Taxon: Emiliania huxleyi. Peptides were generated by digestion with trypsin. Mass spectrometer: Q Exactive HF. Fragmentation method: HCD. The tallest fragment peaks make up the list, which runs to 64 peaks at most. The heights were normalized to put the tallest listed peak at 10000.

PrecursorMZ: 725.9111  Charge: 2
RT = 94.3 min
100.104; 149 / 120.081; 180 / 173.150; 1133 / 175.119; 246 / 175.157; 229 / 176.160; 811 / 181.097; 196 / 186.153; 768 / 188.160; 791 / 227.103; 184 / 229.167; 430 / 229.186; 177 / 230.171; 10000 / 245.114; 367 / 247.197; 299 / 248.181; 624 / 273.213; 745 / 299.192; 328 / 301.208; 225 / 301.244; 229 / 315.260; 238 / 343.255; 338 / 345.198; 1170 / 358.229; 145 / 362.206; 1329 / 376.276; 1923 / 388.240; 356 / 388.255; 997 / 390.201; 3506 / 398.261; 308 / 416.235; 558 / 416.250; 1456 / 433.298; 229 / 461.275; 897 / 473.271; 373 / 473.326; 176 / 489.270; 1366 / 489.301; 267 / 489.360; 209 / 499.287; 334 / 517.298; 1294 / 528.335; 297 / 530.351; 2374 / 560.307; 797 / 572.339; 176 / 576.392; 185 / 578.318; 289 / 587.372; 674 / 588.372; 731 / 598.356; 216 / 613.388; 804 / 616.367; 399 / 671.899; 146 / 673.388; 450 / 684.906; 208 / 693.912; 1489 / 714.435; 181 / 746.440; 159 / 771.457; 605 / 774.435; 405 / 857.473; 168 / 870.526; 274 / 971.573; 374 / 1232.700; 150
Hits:
  [TMT6plex]-WTVGTM[Oxidation]PGK[TMT6plex]	secure
Calculated mass: 1449.8056 Da
Error: +1.4 ppm
Intensity explained: 53%
Bond coverage: 8 of 8
Measured neutral mass: 1449.808 Da
Ions assigned:
230.171	cleaved tag
376.276	y1
388.255	a1
416.250	b1
433.298	y2
489.301	a2
499.287	b2-H2O
517.298	b2
530.351	y3
588.372	a3
598.356	b3-H2O
613.388	y4-CH4SO
616.367	b3
673.388	b4
693.912	p-CH4SO++
714.435	y5-CH4SO
746.440	a5
771.457	y6-CH4SO
774.435	b5
857.473	b6-CH4SO
870.526	y7-CH4SO
971.573	y8-CH4SO